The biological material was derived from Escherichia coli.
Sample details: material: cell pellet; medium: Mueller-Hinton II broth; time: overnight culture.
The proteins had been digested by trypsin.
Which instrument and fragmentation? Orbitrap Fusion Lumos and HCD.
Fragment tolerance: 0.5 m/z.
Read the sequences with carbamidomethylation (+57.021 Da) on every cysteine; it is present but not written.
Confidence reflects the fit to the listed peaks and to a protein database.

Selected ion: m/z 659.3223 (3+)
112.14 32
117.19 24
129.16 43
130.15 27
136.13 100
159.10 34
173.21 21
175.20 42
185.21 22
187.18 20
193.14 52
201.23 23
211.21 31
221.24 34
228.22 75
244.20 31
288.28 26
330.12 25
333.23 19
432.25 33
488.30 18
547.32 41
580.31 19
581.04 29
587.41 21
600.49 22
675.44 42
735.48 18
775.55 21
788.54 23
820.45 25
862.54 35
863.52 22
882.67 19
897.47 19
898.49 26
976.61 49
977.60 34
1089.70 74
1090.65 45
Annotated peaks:
- 175.20: y1
- 333.23: y3
- 432.25: y4
- 547.32: y5
- 675.44: y6
- 788.54: y7
- 221.24: b2
- 244.20: y2-18
- 897.47: b8-18
- 898.49: b8-17
- 193.14: a2
- 136.13: Y immonium
- 159.10: W immonium
ID: GYVQAMHQSWLQDVASR - 0.90
Modifications: none
Monoisotopic mass: 1974.9370 Da
Bonds covered: 7 of 16
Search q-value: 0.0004
Protein match: Ribosome-associated ATPase (rbbA, P37624)
Taxon: Escherichia coli
Observed mass: 1974.945 Da